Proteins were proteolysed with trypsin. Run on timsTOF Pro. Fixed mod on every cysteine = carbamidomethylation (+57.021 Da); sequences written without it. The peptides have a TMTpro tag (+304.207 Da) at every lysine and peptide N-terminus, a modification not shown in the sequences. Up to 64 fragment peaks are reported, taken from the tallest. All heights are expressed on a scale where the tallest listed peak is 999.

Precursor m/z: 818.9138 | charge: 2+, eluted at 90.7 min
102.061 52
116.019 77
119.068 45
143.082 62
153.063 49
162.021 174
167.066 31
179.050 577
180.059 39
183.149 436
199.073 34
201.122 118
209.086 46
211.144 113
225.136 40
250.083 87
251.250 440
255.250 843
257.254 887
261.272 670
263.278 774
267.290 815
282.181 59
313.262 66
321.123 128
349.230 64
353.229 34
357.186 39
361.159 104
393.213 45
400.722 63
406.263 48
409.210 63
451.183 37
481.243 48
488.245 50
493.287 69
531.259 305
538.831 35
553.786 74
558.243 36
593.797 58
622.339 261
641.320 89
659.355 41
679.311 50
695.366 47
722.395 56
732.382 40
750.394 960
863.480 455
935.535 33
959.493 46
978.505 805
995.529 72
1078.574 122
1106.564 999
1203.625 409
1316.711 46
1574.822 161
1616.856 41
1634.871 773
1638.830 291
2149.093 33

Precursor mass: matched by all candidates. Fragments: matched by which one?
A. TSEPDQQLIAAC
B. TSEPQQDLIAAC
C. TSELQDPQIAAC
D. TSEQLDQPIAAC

D
Tally of matched b and y ions: 8 for A, 8 for B, 10 for C and 13 for D.

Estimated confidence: high
Peak assignments:
m/z 179.050: y1
m/z 250.083: y2
m/z 282.181: internal PIA
m/z 321.123: y3
m/z 406.263: b1
m/z 493.287: b2
m/z 531.259: y5
m/z 622.339: b3
m/z 732.382: b4-18
m/z 750.394: b4
m/z 863.480: b5
m/z 978.505: b6
m/z 1078.574: a7
m/z 1106.564: b7
m/z 1203.625: b8
m/z 1316.711: b9